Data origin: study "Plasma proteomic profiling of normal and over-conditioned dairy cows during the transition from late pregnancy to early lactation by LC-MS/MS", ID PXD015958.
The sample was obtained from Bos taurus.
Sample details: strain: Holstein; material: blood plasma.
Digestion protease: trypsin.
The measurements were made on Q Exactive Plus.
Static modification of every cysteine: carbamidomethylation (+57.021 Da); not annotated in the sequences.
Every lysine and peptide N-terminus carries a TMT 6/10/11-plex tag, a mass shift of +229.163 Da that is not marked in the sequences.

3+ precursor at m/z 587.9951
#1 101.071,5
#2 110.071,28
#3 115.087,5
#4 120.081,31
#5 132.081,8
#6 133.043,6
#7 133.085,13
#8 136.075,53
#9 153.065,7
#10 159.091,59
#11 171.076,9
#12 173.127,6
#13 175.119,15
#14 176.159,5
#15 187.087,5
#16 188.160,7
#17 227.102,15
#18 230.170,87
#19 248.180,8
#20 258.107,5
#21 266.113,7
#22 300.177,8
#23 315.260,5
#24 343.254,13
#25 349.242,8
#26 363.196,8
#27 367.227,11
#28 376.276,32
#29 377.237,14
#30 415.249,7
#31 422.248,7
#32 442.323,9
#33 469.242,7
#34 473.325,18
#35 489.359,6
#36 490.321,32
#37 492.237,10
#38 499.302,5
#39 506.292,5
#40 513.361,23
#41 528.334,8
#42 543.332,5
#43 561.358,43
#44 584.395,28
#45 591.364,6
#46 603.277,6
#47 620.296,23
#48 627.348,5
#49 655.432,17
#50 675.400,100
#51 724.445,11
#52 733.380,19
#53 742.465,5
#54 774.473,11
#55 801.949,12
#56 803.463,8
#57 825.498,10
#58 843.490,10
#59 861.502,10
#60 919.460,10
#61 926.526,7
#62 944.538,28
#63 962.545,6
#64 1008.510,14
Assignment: LVAAASTWLQETSR
P(correct): 0.99
Modifications: only the fixed ones; Molecular formula: C75[13C]4H129N20[15N]O24; Monoisotopic mass: 1760.9624 Da; Matched intensity: 36%; Cleavages seen: 12 of 13; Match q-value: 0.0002; Protein's organism: Bos taurus; Residues whose order the peaks leave open: T12-S13
Peak labels: 175.119 is y1 +R, 363.196 is y3 +TS, 492.237 is y4 +E, 620.296 is y5 +Q, 733.380 is y6 +L, 919.460 is y7 +W, 343.254 is b1 +L, 442.323 is b2 +V, 513.361 is b3 +A, 584.395 is b4 +A, 655.432 is b5 +A, 742.465 is b6 +S, 603.277 is y5-NH3, 724.445 is b6-H2O, 825.498 is b7-H2O, 315.260 is a1, 101.071 is Q immonium, 159.091 is W immonium, 230.170 is cleaved tag